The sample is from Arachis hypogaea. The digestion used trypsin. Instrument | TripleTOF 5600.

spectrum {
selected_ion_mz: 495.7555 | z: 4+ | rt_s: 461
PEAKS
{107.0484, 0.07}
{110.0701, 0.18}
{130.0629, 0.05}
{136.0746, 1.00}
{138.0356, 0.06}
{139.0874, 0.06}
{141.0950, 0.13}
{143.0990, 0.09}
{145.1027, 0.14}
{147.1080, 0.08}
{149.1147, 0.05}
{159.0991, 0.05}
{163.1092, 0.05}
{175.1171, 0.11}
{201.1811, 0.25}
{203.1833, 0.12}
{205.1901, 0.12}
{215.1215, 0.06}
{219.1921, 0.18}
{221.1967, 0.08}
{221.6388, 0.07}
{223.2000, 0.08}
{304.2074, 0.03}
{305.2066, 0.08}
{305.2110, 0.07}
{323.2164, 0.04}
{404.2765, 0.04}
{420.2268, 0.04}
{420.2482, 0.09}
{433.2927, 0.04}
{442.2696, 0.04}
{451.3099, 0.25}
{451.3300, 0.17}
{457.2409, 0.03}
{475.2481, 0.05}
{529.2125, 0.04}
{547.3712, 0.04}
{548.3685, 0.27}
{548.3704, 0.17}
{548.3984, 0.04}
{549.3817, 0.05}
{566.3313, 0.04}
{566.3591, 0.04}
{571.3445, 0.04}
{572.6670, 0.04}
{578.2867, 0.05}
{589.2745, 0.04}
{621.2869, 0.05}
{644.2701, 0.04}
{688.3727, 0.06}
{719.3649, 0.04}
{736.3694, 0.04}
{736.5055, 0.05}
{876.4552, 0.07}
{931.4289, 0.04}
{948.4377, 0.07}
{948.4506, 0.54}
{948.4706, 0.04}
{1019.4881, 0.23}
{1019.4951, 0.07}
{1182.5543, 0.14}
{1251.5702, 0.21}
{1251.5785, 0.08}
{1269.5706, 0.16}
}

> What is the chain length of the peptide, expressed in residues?
It contains 11 residues.

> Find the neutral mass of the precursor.
1978.993 Da, i.e. (m/z − 1.00728) × 4.

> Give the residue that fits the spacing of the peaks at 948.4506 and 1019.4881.
Spacing 71.0375 -> alanine (A), residue mass 71.0371.

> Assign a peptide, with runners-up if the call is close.
[iTRAQ8plex]-DRC[Carbamidomethyl]PDAYSYPK[iTRAQ8plex] [0.99]

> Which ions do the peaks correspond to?
immonium Y	136.0746
whole tag	305.2110
y2	548.3704
b3	736.3694
b5-NH3	931.4289
b5	948.4506
b6	1019.4881
b7	1182.5543
b8-H2O	1251.5702
b8	1269.5706

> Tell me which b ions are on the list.
b3, b5, b6, b7 and b8.

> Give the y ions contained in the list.
y2.

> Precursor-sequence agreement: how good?
theoretical_mz=495.7581; error=-5.2 ppm.

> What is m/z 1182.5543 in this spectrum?
m/z 1182.5543 represents b7, namely the first 7 residues (DRCPDAY), charge 1+.